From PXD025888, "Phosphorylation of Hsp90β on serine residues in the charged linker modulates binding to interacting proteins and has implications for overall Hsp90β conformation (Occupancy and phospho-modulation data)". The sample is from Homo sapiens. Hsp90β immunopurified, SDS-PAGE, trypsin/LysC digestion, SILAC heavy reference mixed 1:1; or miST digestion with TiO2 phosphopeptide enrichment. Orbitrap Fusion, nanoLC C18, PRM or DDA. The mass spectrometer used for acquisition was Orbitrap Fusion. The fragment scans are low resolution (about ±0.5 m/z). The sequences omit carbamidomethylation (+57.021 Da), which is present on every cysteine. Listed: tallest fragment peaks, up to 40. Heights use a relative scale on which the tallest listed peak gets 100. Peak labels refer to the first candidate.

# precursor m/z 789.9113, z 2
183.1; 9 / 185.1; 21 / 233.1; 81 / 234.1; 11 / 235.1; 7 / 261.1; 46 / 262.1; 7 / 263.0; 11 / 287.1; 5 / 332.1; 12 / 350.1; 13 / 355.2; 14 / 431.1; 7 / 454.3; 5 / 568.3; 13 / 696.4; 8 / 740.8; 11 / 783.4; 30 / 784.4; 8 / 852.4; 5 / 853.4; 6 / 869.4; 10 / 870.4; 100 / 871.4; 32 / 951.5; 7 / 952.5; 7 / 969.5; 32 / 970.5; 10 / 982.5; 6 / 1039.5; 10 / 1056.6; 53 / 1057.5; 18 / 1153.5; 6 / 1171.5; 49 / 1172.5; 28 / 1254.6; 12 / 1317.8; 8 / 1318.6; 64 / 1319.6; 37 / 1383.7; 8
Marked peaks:
185.1 → y1
355.2 → y3
454.3 → y4
568.3 → y5
696.4 → y6
783.4 → y7
870.4 → y8
969.5 → y9
1056.6 → y10
1171.5 → y11
1318.6 → y12
261.1 → b2
852.4 → y8-H2O
853.4 → y8-NH3
951.5 → y9-H2O
1039.5 → y10-NH3
1153.5 → y11-H2O
233.1 → a2
784.4 → y7 isotope
871.4 → y8 isotope
970.5 → y9 isotope
1057.5 → y10 isotope
1172.5 → y11 isotope
1319.6 → y12 isotope
Best hit: FLFDSVSSQNVGLR(+10)
How sure: very strong, 99%
Mods: a heavy SILAC label on R14
Monoisotopic mass: 1577.8077 Da
Backbone bonds with an ion: 11 of 13
Source protein: Importin-5 (IPO5, O00410)
Position in protein: 135-148